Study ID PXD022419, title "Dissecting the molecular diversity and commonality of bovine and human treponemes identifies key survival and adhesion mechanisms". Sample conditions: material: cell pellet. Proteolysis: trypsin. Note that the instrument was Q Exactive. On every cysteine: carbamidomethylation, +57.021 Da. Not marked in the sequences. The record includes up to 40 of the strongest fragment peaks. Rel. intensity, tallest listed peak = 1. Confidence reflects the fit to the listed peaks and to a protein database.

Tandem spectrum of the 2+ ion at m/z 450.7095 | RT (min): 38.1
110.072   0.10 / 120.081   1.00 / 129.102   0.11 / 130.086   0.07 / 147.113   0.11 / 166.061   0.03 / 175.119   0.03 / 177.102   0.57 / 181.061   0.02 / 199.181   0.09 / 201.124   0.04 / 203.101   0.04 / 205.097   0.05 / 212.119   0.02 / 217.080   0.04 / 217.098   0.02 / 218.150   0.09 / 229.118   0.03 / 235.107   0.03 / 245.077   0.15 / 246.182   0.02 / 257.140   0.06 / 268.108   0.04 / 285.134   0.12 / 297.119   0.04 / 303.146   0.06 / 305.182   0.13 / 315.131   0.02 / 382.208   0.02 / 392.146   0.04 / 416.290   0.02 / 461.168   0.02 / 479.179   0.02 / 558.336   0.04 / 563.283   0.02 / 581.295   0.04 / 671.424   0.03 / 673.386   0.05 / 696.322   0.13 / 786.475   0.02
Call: GFDEFSAK (prob. 99%)
PTMs: none | Calculated monoisotopic mass: 899.4025 Da | Intensity explained: 75% | Cleavages seen: 5 of 7
Interpreted peaks: 120.081: imm. F, 177.102: a2, 245.077: DE internal, 305.182: y3, 696.322: y6, 147.113: y1, 129.102: y1-H2O, 218.150: y2, 130.086: y1-NH3, 205.097: b2, 392.146: FDE internal, 217.080: DE-CO internal, 581.295: y5, 201.124: y2-NH3, 235.107: FS internal, 563.283: y5-H2O, 217.098: FS-H2O internal, 479.179: DEFS internal